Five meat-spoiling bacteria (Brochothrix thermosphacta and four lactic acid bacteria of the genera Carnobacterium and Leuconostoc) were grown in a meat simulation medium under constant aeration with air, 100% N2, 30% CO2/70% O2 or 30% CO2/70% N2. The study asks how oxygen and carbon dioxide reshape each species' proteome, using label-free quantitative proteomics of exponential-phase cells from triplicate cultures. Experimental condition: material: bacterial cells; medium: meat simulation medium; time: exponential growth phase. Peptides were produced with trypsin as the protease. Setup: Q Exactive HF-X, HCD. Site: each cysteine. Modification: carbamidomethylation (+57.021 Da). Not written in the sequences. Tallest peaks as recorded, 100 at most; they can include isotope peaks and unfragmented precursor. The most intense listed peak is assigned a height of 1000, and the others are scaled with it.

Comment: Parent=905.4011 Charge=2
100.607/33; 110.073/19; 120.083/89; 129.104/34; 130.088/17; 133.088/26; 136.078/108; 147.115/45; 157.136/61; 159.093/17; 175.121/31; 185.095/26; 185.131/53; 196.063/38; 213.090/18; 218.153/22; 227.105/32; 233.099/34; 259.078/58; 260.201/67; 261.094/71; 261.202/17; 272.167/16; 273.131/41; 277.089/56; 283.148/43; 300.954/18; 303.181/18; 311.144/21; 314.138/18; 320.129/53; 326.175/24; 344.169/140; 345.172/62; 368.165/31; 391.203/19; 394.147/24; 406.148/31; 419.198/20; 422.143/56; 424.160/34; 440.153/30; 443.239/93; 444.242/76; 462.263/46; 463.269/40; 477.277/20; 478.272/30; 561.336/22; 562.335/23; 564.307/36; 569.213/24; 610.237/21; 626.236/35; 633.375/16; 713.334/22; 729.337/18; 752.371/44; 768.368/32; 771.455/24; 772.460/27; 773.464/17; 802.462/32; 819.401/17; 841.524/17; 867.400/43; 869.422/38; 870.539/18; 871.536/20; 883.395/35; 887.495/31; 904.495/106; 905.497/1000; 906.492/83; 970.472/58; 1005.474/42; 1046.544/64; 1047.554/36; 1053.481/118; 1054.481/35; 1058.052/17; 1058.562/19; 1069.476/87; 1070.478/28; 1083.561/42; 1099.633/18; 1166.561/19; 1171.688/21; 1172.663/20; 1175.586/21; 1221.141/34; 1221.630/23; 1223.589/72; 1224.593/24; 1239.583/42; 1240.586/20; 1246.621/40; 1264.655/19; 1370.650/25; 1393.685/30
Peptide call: EM[Oxidation]YFGIWDGMSSTAAK (prob. 90%)
PTMs: oxidation on M2; Formula: C80H116N18O26S2; Mass error: +7.0 ppm; Share of listed intensity explained: 23%; Backbone bonds with an ion: 11 of 15; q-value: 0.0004; Observed mass: 1808.788 Da; Residues whose order the peaks leave open: E1-M2, G9-M10, S12-A14
Assignments: 120.083 is immonium F, 129.104 is y1-H2O, 130.088 is y1-NH3, 136.078 is immonium Y, 147.115 is y1, 159.093 is immonium W, 213.090 is b2-CH4SO, 218.153 is y2, 259.078 is b2-H2O, 272.167 is y3-NH3, 277.089 is b2, 368.165 is YFG internal, 422.143 is b3-H2O, 440.153 is b3, 477.277 is y5, 564.307 is y6, 569.213 is b4-H2O, 626.236 is b5-H2O, 752.371 is y8, 867.400 is y9, 1053.481 is y10, 1054.481 is y10+i, 1166.561 is y11, 1223.589 is y12, 1224.593 is y12+i, 1370.650 is y13